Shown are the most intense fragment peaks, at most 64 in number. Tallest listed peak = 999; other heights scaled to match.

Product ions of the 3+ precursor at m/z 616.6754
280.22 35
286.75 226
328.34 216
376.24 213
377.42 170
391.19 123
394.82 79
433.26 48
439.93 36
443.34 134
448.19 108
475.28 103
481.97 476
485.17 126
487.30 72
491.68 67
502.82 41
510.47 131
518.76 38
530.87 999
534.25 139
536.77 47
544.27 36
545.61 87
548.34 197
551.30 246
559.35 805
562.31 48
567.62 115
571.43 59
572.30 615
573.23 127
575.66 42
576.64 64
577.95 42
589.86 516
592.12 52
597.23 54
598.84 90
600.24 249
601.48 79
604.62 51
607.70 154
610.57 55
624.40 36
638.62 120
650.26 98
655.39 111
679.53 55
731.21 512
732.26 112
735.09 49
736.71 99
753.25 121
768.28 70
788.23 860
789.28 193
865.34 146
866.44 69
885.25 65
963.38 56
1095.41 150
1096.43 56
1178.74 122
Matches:
1. [+229.1629]-EQIMGPPIT[+79.9663]PVK[+229.1629] 0.99
PTMs: a TMT 6/10/11-plex tag on the N-terminus, phosphorylation on T9 and a TMT 6/10/11-plex tag on K12 | Mass error: +0.5 ppm | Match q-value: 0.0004
What each peak is: 530.87 (y7 2+) | 788.23 (b5) | 559.35 (y8 2+) | 572.30 (y3) | 589.86 (b9-H3PO4 2+) | 731.21 (b4) | 481.97 (y6 2+ or y7-H3PO4 2+) | 600.24 (b3) | 286.75 (y3 2+) | 376.24 (y1) | 548.34 (b8 2+) | 789.28 (b5 isotope) | 1095.41 (b8) | 443.34 (b6 2+) | 510.47 (y8-H3PO4 2+) | 573.23 (y3 isotope) | 753.25 (y4) | 638.62 (b9 2+ or b10-H3PO4 2+) | 732.26 (b4 isotope) | 655.39 (y4-H3PO4) | 475.28 (y2) | 487.30 (b2) | 768.28 (y5-H3PO4) | 491.68 (b7 2+) | 885.25 (b6) | 963.38 (y6) | 1096.43 (b8 isotope) | 433.26 (y6-H3PO4 2+) | 575.66 (y9-H3PO4 2+)

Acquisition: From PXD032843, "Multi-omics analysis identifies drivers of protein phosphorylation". Derived from Mus musculus. Proteolysis: trypsin. The fragmentation method was CID. Fragment tolerance: 0.5 m/z.